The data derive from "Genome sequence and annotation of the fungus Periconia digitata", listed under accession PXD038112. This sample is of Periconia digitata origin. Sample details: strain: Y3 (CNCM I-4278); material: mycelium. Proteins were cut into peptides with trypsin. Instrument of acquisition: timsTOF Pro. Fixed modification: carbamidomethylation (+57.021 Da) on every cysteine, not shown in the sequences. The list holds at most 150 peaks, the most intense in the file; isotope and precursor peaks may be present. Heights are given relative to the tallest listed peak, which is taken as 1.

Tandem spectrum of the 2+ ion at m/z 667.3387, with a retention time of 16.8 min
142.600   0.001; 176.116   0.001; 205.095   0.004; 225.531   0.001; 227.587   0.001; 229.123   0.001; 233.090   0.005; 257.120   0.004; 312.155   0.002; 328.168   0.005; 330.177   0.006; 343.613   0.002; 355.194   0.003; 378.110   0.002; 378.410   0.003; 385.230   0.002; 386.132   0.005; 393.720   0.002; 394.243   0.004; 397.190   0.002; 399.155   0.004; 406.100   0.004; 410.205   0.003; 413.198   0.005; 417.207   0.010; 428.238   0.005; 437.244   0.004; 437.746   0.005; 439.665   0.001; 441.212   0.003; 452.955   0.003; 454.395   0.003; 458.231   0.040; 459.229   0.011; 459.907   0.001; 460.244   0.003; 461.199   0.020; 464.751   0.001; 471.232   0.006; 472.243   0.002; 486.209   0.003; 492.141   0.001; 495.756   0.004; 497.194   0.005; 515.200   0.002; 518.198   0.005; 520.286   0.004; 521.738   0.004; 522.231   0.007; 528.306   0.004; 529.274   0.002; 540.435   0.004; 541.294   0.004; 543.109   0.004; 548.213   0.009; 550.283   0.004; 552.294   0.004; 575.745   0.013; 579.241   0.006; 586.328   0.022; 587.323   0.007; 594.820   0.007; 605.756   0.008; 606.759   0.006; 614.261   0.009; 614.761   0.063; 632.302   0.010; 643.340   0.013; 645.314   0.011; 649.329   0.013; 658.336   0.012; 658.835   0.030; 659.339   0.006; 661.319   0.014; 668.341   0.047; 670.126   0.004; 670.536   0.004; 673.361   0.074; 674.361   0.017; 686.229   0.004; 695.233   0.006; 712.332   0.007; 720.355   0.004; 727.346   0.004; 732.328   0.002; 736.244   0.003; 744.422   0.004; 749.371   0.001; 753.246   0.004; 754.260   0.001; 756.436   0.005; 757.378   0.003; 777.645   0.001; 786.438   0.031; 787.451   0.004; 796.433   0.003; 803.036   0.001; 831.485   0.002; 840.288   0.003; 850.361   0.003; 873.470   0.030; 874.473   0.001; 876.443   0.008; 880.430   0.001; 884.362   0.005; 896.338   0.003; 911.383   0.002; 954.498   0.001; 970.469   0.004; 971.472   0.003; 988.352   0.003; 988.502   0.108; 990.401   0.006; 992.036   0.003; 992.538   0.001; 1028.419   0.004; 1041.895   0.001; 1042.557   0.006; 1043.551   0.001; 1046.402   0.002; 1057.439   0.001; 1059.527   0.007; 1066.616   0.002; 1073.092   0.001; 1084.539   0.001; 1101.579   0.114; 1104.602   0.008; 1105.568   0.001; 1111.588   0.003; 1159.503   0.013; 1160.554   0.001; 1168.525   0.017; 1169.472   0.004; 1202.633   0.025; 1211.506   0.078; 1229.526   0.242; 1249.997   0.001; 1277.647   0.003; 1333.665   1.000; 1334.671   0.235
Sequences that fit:
* MTLDSISKPEGR	secure, 99%
Modifications: none; Chemical formula: C55H96N16O20S; Theoretical neutral mass: 1332.6708 Da; Precursor mass error: -5.9 ppm; Explained intensity: 68%; Cleavages seen: 8 of 11; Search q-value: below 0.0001; Neutral mass: 1332.663 Da
Identified fragments:
ion	m/z
a2	205.095
b2	233.090
b3-H2O	328.168
KPE internal	355.194
y7++	393.720
y8-H2O++	428.238
y8++	437.244
y4-NH3	441.212
y4	458.231
b4	461.199
y5	586.328
prec-H2O++	658.336
prec-NH3++	658.835
prec-NH3++ iso1	659.339
b6	661.319
y6	673.361
y6 iso1	674.361
y7	786.438
y8	873.470
y8 iso1	874.473
b8	876.443
y9-H2O	970.469
y9-H2O iso1	971.472
y9	988.502
b10-H2O	1084.539
y10	1101.579
y11	1202.633
prec	1333.665
prec iso1	1334.671